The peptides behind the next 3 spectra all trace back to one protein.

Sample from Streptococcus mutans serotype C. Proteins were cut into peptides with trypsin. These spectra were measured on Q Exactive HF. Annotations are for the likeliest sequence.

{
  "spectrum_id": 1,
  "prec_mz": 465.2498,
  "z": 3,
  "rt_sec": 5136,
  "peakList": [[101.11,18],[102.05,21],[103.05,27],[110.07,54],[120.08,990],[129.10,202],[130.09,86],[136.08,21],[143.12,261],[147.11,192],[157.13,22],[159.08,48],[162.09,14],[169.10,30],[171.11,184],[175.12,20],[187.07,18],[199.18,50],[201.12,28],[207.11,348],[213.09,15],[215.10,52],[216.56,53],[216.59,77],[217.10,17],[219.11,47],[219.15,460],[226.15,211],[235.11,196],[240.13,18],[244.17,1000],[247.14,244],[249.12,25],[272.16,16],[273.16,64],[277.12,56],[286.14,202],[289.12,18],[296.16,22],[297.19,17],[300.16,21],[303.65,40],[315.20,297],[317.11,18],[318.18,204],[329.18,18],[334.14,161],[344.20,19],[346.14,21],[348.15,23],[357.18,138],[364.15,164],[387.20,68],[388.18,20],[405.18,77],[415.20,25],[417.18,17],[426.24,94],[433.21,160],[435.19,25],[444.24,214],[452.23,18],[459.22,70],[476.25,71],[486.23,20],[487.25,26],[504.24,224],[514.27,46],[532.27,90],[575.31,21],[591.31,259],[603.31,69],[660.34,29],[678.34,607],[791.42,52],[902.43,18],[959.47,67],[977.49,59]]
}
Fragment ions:
y1 147.11
y2 244.17
y3 315.20
y4 444.24
y5 591.31
y5(2+) 296.16
y6 678.34
y7 791.42
y9 977.49
b2 247.14
b3 318.18
b5 532.27
b6 603.31
y1-H2O 129.10
y1-NH3 130.09
y2-H2O 226.15
y3-H2O 297.19
y4-H2O 426.24
y6-H2O 660.34
y9-H2O 959.47
b5-H2O 514.27
a2 219.15
a6 575.31
int(VA-CO) 143.12
int(DA-CO) 159.08
int(AP) 169.10
int(VA) 171.11
int(DA) 187.07
int(LS) 201.12
int(SF-CO) 207.11
int(VD) 215.10
int(SF-H2O) 217.10
int(SF) 235.11
int(FE-CO) 249.12
int(ALS) 272.16
int(FE) 277.12
int(AVD) 286.14
int(DAL) 300.16
int(SFE-H2O) 346.14
int(FEA) 348.15
int(AVDA) 357.18
int(SFE) 364.15
int(SFEA) 435.19
Imm-K 101.11
Imm-E 102.05
Imm-F 120.08
Top candidate: FVAVDALSFEAPK
Est. probability: 99%

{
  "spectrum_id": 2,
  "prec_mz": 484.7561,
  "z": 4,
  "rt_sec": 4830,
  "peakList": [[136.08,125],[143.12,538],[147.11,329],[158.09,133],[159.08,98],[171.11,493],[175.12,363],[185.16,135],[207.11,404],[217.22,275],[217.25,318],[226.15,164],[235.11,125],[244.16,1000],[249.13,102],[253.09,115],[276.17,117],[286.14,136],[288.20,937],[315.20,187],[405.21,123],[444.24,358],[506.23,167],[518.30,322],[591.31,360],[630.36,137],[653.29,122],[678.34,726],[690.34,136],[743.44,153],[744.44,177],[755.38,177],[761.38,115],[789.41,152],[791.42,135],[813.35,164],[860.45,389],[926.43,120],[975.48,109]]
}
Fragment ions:
y1 147.11
y2 244.16
y3 315.20
y4 444.24
y5 591.31
y6 678.34
y7 791.42
b2 171.11
b3 286.14
b6 690.34
b7 789.41
b8 860.45
y2-H2O 226.15
a2 143.12
int(SF-CO) 207.11
int(SF) 235.11
int(KF) 276.17
int(EKF) 405.21
Top candidate: VADEKFVAVDALSFEAPK
Est. probability: 99%

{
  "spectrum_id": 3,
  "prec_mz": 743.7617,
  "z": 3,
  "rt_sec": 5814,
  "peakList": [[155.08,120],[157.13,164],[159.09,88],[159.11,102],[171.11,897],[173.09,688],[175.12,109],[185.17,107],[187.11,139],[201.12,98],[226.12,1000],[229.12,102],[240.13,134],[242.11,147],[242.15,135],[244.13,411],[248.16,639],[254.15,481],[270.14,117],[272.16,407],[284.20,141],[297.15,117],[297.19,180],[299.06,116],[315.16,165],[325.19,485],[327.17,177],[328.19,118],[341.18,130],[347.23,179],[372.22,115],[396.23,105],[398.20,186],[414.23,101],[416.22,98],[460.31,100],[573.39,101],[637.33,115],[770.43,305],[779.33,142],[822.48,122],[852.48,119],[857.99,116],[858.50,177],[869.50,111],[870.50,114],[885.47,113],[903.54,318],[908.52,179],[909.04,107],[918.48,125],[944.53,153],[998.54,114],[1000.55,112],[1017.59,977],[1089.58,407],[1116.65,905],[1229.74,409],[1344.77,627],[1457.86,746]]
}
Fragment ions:
y2 248.16
y3 347.23
y4 460.31
y5 573.39
y8 903.54
y9 1017.59
y10 1116.65
y11 1229.74
y12 1344.77
y13 1457.86
y15(2+) 822.48
y16(2+) 857.99
y17(2+) 908.52
b2 171.11
b3 272.16
b5 414.23
b18(2+) 885.47
b3-H2O 254.15
b4-H2O 325.19
b5-H2O 396.23
int(AT-H2O) 155.08
int(SV-CO) 159.11
int(AT) 173.09
int(SV) 187.11
int(VT) 201.12
int(LD) 229.12
int(DK) 244.13
int(ATAA) 315.16
int(VLD) 328.19
y16(2+) 13C 858.50
Top candidate: VATAATASVLDIVNSDKLLVTK
Est. probability: 99%

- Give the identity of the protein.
  Large ribosomal subunit protein uL4 (rplD, A0AAX1K1J5).

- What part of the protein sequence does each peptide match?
  VADEKFVAVDALSFEAPK (118-135), FVAVDALSFEAPK (123-135), VATAATASVLDIVNSDKLLVTK (175-196).

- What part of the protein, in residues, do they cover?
  They cover 19% of the protein, 40 of its 207 residues.